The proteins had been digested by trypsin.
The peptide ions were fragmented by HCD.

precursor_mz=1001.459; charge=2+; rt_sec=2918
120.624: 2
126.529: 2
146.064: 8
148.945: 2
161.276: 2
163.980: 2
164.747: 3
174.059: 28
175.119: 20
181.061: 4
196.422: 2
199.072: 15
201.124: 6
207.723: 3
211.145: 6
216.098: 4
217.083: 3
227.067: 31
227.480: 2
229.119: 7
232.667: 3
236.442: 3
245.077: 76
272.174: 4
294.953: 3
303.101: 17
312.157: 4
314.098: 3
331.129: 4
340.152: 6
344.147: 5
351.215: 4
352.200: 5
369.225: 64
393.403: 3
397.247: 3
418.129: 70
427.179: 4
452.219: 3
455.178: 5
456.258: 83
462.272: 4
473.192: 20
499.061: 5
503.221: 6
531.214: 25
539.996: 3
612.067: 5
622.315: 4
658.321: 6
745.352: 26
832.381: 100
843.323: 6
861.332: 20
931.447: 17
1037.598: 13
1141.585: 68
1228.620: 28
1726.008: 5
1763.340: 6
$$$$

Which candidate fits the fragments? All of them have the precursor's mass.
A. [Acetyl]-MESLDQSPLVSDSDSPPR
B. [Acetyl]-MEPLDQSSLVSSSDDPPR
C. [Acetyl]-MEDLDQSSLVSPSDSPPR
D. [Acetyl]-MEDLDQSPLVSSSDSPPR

Which one? D, [Acetyl]-MEDLDQSPLVSSSDSPPR. How many b and y ions does each candidate match? 8 for A, 6 for B, 12 for C and 15 for D.

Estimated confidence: confident
Labelled peaks: 175.119 is y1 | 272.174 is y2 | 369.225 is y3 | 456.258 is y4 | 658.321 is y6 | 745.352 is y7 | 832.381 is y8 | 931.447 is y9 | 1141.585 is y11 | 1228.620 is y12 | 174.059 is b1 | 303.101 is b2 | 418.129 is b3 | 531.214 is b4 | 861.332 is b7 | 351.215 is y3-H2O | 352.200 is y3-NH3 | 843.323 is b7-H2O | 146.064 is a1 | 503.221 is a4 | 201.124 is internal-DL-CO | 211.145 is internal-PL | 216.098 is internal-QS | 217.083 is internal-ED-CO | 227.067 is internal-ED-H2O | 229.119 is internal-DL | 245.077 is internal-ED | 344.147 is internal-DLD | 397.247 is internal-SPLV | 473.192 is internal-EDLD